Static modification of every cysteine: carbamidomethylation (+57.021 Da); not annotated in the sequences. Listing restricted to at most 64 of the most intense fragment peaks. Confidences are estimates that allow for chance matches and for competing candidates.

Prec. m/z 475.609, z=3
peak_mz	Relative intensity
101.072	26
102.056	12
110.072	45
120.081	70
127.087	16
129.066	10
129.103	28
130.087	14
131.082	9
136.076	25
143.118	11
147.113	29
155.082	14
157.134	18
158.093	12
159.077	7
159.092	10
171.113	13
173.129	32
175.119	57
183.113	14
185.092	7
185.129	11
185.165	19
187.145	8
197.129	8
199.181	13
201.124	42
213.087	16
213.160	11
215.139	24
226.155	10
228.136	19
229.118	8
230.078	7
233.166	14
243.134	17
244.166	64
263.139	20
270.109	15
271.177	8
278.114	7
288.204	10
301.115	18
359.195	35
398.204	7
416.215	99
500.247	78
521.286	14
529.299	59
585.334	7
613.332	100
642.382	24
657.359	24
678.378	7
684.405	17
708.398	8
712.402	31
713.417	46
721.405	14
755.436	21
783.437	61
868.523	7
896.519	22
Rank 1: LRDDLVALLGPDK, probability 0.98
PTMs: none
Source protein: D-lactate dehydrogenase (cytochrome) (SRIMR7_04535, A0ABY3YUR1)
Location: 36-48
Protein's organism: Streptomyces rimosus
Neutral mass: 1423.805 Da
Peak labels: b2-17^2 127.087, y1-18 129.103, y1-17 130.087, int. VA-28 143.118, y1 147.113, int. GP 155.082, int. AL-28 157.134, int. VA 171.113, int. PD-28 185.092, int. AL 185.129, int. LV-28 185.165, int. DL-28 201.124, int. PD 213.087, int. LV 213.160, int. DL 229.118, int. GPD 270.109, y3 359.195, y4-18 398.204, y4 416.215, b4 500.247, y5 529.299, a5 585.334, b5 613.332, y6 642.382, a6 684.405, b6 712.402, y7 713.417, b7 783.437, a8 868.523, b8 896.519

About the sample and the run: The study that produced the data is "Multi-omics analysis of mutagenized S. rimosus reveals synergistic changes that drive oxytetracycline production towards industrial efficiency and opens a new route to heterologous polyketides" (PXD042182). The specimen is from Streptomyces rimosus subsp. rimosus. Experimental condition: material: cells. The digesting enzyme was trypsin. Acquisition instrument: Q Exactive HF. Processing: isotope clusters collapsed and converted to charge 1; other peaks left as measured.